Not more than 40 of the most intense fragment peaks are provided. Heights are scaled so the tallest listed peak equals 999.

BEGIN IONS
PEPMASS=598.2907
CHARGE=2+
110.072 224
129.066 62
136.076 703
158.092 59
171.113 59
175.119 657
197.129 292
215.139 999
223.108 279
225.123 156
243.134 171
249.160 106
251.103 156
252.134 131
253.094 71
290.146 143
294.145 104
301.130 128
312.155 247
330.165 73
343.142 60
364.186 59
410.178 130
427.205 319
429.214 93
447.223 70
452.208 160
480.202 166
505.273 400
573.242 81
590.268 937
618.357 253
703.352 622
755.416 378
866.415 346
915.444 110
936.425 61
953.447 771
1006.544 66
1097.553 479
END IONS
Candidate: ELSYIYHDR
Est. probability: 99%
Monoisotopic mass: 1194.5669 Da; Explained intensity: 71%; Backbone bonds with an ion: 7 of 8; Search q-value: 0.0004; Neutral mass: 1194.567 Da; Order not fixed by the main ion series: E1-L2
Fragment matches:
  175.119 y1 +R
  290.146 y2 +D
  427.205 y3 +H
  590.268 y4 +Y
  703.352 y5 +I
  866.415 y6 +Y
  953.447 y7 +S
  243.134 b2 +EL
  330.165 b3 +S
  158.092 y1-NH3
  410.178 y3-NH3
  573.242 y4-NH3
  936.425 y7-NH3
  225.123 b2-H2O
  312.155 b3-H2O
  215.139 a2
  223.108 int(SY-CO)
  251.103 int(SY)
  253.094 int(HD)
  301.130 int(YH)
  364.186 int(LSY)
  110.072 imm. H
  136.076 imm. Y

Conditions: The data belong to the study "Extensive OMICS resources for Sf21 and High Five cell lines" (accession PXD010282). Organisms in this study: Spodoptera frugiperda and Trichoplusia ni. Conditions of this sample: strain: Sf21; material: cells; extract: tryptic peptides, high pH reversed-phase prefractionated; method: MaxQuant Andromeda peak list, HCD FTMS. Peptides were generated by digestion with trypsin. Multiply charged fragments may be listed at their singly charged m/z, since the data were charge-deconvoluted.